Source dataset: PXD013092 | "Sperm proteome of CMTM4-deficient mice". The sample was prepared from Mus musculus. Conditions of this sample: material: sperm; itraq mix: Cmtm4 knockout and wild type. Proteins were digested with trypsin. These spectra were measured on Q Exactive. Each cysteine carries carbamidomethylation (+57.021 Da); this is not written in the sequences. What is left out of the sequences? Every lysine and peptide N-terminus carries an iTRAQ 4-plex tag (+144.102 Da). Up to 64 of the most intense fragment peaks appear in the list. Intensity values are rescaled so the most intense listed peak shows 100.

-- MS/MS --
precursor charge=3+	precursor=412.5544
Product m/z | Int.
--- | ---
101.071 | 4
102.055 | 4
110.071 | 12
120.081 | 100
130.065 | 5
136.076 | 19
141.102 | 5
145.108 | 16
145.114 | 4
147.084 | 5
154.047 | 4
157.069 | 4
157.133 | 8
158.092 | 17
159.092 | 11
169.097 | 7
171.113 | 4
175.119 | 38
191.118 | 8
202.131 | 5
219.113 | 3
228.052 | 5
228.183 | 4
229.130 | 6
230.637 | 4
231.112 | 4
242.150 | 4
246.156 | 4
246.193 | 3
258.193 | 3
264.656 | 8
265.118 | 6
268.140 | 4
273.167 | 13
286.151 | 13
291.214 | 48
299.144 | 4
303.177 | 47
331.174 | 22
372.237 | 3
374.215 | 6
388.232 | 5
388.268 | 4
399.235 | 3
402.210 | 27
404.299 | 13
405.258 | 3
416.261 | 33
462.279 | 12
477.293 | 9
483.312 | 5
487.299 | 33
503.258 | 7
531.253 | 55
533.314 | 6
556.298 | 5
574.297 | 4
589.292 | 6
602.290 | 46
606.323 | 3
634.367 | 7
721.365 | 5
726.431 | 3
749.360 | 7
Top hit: GEAEAFAIGAR (prob. 99%)
Modifications: only the fixed ones | Elemental formula: C51[13C]3H86N15[15N]O17 | Share of listed intensity explained: 66% | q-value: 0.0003 | From protein: Flotillin-1 (Flot1, O08917) | Protein's organism: Mus musculus
Interpreted peaks:
  175.119 y1
  246.156 y2
  303.177 y3
  416.261 y4
  487.299 y5
  634.367 y6
  202.131 b1
  331.174 b2
  402.210 b3
  531.253 b4
  602.290 b5
  749.360 b6
  158.092 y1-NH3
  229.130 y2-NH3
  286.151 y3-NH3
  399.235 y4-NH3
  374.215 a3
  503.258 a4
  574.297 a5
  721.365 a6
  171.113 int(IG)
  191.118 int(AF-CO)
  219.113 int(AF)
  242.150 int(AIG)
  102.055 imm(E)
  120.081 imm(F)
  145.108 tag ion